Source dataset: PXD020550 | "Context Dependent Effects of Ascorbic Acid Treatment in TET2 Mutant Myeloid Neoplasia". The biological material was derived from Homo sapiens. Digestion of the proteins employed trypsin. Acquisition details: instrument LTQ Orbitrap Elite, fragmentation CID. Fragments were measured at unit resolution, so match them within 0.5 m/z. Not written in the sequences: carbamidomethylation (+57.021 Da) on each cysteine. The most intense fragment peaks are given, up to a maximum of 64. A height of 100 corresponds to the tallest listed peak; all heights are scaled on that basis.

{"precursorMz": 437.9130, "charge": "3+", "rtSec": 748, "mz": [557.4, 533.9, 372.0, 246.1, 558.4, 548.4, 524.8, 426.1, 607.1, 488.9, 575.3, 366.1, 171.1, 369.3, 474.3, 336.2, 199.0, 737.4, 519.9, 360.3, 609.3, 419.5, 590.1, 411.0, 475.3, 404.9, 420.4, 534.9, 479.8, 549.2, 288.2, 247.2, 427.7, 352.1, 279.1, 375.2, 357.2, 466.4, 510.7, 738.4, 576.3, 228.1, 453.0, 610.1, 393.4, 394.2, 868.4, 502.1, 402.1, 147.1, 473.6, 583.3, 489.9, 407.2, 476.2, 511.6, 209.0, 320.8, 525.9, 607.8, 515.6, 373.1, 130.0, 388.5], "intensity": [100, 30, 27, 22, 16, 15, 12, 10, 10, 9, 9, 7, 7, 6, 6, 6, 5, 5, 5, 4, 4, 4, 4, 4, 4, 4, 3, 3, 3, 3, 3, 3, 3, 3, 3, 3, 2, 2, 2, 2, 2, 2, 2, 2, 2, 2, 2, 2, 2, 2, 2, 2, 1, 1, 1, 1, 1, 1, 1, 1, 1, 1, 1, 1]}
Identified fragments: 246.1 = y2 +VK, 375.2 = y3 +E, 474.3 = y4 +V, 575.3 = y5 +T, 288.2 = y5^2, 352.1 = y6^2 +K, 488.9 = y9^2 +ASD, 557.4 = y10^2 +H, 372.0 = y10^3, 607.1 = y11^2 +V, 199.0 = b2 +VV, 336.2 = b3 +H, 609.3 = b6 +ASD, 737.4 = b7 +K, 369.3 = b7^2, 533.9 = b10^2 +TVE, 228.1 = y2-H2O, 357.2 = y3-H2O, 548.4 = y10-H2O^2, 524.8 = b10-H2O^2, 171.1 = a2, 576.3 = y5 M+1, 610.1 = b6 M+1, 738.4 = b7 M+1
Top candidate: VVHASDKTVEVK
Confidence: confident
Elemental formula: C57H98N16O19
Calculated monoisotopic mass: 1310.7194 Da
Error: -1.7 ppm
Bonds covered: 8 of 11
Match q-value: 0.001
Source protein: Histone acetyltransferase p300 (EP300, Q09472)
Residues: 1325-1336
Organism: Homo sapiens
Neutral mass: 1310.717 Da
Order taken from the database: A4-D6, V11-K12